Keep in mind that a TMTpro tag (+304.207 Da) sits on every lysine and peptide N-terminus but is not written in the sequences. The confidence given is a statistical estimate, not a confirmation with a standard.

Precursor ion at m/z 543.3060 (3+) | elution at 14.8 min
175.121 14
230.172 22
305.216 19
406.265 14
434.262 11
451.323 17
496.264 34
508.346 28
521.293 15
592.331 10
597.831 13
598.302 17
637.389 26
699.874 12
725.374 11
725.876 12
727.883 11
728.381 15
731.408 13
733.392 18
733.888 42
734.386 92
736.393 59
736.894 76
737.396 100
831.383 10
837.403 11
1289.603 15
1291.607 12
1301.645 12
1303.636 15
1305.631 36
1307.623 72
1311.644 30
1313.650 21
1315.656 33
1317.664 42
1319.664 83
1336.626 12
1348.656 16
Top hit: ESARQDEGK (confident)
Elemental formula: C55[13C]14H116N16[15N]4O24
Theoretical neutral mass: 1626.8822 Da
Explained intensity: 18%
Bond coverage: 6 of 8
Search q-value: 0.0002
Protein's organism: Mus musculus
Precursor neutral mass: 1626.896 Da
Order not shown by the fragments: R4-D6
Annotated peaks: intact tag at 305.216, a1 at 406.265, b1 at 434.262, y1 at 451.323, b6^2 at 496.264, y2 at 508.346, b2 at 521.293, b3 at 592.331, y8^2 at 597.831, y3 at 637.389, b4-NH3 at 731.408

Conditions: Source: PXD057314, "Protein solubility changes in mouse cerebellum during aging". Sample from Mus musculus. The study examines how protein solubility in mouse cerebellum changes with age, profiling soluble and insoluble (insolubilome) tissue fractions. Samples were pooled in one 18-plex TMT set, and each run is one basic pH reverse phase fraction of that pooled mix. Experimental condition: run type: fraction series; material: cerebellum; fraction: 42. Proteolytic enzyme: trypsin. How were the spectra acquired? On Orbitrap Exploris 480, using HCD.